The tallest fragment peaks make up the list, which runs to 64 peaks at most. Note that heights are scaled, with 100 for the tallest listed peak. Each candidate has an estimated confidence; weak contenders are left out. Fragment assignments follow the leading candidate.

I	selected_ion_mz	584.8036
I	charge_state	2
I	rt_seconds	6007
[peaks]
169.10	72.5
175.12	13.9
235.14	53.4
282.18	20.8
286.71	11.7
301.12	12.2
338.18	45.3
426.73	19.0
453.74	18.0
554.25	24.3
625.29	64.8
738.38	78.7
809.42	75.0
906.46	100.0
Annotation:
mz,ion
175.12,y1
338.18,y2
554.25,y4
625.29,y5
738.38,y6
809.42,y7
906.46,y8
453.74,y8(2+)
235.14,a2
169.10,internal PA
282.18,internal PAL
Candidates:
#1 VYPALASEYR (99%)
PTMs: none | Mass error: +0.2 ppm | Bonds covered: 7 of 9 | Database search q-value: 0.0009 | Order not fixed by the main ion series: V1-Y2, S7-E8

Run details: Protein digestion was performed with trypsin. The measurements were made on Q Exactive HF.